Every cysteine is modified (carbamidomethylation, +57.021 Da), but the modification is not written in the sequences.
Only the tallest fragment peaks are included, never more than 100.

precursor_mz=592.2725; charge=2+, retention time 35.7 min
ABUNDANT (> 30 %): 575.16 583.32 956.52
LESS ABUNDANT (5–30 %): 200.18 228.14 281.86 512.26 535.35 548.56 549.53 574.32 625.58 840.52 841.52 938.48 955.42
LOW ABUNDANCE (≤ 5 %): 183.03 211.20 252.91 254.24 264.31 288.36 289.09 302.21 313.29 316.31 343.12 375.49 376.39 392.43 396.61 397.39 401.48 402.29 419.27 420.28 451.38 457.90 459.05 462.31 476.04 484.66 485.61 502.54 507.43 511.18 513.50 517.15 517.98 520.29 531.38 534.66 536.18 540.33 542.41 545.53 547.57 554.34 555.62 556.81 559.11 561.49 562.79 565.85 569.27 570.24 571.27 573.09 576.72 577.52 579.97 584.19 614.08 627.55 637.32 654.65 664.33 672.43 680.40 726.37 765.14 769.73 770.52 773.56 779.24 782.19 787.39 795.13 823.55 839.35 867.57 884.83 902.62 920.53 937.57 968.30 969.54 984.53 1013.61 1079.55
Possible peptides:
- NLDDTIDDEK[Label:13C(6)], near certain
Elemental formula: C41[13C]6H76N12O23; Calculated mass: 1182.5348 Da; Error: -3.6 ppm; Explained intensity: 45%; Cleavages seen: 7 of 9; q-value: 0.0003; Source protein: Polyadenylate-binding protein (Pabpc4, Q6PHQ9); Taxon: Mus musculus; Measured neutral mass: 1182.530 Da; Residues the ladder does not order: N1-L2, E9-K10
Peak labels:
397.39 y3
512.26 y4
313.29 y5^2+
726.37 y6
841.52 y7
956.52 y8
228.14 b2
343.12 b3
672.43 b6
787.39 b7
902.62 b8
264.31 y2-H2O
823.55 y7-H2O
938.48 y8-H2O
211.20 b2-NH3
542.41 b5-NH3
200.18 a2
531.38 a5
583.32 prec-H2O^2+

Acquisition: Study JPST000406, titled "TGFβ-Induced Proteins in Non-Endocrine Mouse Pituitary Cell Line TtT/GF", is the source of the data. The sample was taken from Mus musculus. Sample conditions: strain: TtT/GF; material: cultured cells; silac mix: vehicle (light) and TGFβ (heavy); fraction: fraction 1. Digestion: trypsin. The instrument was LTQ Orbitrap. Fragment m/z values are accurate only to about 0.5.